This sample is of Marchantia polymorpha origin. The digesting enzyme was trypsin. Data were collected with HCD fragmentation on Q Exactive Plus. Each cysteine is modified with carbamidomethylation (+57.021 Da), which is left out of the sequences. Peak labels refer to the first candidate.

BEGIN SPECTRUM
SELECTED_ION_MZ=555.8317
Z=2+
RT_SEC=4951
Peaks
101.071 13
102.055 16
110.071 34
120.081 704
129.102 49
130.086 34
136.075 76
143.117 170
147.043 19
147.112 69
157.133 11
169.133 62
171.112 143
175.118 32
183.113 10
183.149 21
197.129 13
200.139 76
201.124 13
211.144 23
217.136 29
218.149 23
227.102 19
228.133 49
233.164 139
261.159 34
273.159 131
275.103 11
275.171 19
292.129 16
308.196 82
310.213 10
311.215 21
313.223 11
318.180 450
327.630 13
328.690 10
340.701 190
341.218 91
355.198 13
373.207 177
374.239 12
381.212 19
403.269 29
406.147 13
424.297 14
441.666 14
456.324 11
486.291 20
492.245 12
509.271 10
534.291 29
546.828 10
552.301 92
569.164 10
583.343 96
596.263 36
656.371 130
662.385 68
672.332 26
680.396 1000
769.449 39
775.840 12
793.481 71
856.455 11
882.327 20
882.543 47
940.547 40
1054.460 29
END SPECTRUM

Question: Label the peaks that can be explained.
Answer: y1 = 147.112, y3 = 373.207, y4 = 486.291, y5 = 583.343, y6 = 680.396, y6 2+ = 340.701, y7 = 793.481, y8 = 940.547, b2 = 171.112, b3 = 318.180, y1-H2O = 129.102, y1-NH3 = 130.086, y3-H2O = 355.198, y6-H2O = 662.385, a2 = 143.117, precursor-H2O 2+ = 546.828, internal IP-CO = 183.149, internal IP = 211.144, internal PE = 227.102, internal LF-CO = 233.164, internal LF = 261.159, internal IPP = 308.196, internal LFI = 374.239, internal PPLPE = 534.291, immonium E = 102.055, immonium F = 120.081

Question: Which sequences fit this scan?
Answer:
1) GLFIPPLPEK (confidence 0.99)

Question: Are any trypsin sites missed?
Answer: Missed sites: 0.